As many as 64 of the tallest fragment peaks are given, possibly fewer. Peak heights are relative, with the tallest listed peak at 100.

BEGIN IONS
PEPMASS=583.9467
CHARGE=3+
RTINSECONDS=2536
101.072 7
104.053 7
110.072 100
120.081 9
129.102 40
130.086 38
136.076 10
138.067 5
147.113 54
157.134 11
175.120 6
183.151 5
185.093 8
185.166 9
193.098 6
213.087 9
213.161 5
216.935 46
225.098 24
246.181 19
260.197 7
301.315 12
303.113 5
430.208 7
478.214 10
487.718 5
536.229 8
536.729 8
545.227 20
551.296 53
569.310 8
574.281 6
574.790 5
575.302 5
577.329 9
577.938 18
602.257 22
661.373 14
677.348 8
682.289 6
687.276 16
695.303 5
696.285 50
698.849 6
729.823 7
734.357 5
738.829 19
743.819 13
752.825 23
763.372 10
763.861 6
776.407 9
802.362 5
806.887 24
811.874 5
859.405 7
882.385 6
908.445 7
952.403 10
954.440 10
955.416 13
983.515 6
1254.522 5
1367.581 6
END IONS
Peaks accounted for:
147.113 y1
246.181 y2
661.373 y6
574.790 y10^2+
698.849 y12^2+
763.372 y13^2+
806.887 y14^2+
225.098 b2
602.257 b5
859.405 b7
430.208 b7^2+
487.718 b8^2+
696.285 b12^2+
752.825 b13^2+
802.362 b14^2+
129.102 y1-18
130.086 y1-17
536.229 b9-18^2+
687.276 b12-18^2+
743.819 b13-18^2+
577.938 precursor-18^3+
185.166 int(LV-28)
213.161 int(LV)
303.113 int(NMG)
104.053 imm M
110.072 imm H
120.081 imm F
536.729 b9-18^2+ iso1
Best match: HSETFTRDN[Deamidated]NMGLVK (confidence 0.98)
PTMs: deamidation on N9
Chemical formula: C73H116N22O26S
Theoretical neutral mass: 1748.8152 Da
Precursor error: +1.8 ppm
Intensity explained: 59%
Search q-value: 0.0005
Observed mass: 1748.818 Da

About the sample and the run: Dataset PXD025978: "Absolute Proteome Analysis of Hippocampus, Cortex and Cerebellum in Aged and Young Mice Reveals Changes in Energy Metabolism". Sample organism: Mus musculus. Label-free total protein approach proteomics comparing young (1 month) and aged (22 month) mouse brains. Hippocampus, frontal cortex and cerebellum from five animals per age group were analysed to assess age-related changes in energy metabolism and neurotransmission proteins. Sample conditions: strain: C57BL/10J; extract: SDS lysate, MED FASP LysC and trypsin digest. The proteins were cleaved with trypsin. Instrument: Q Exactive HF, HCD.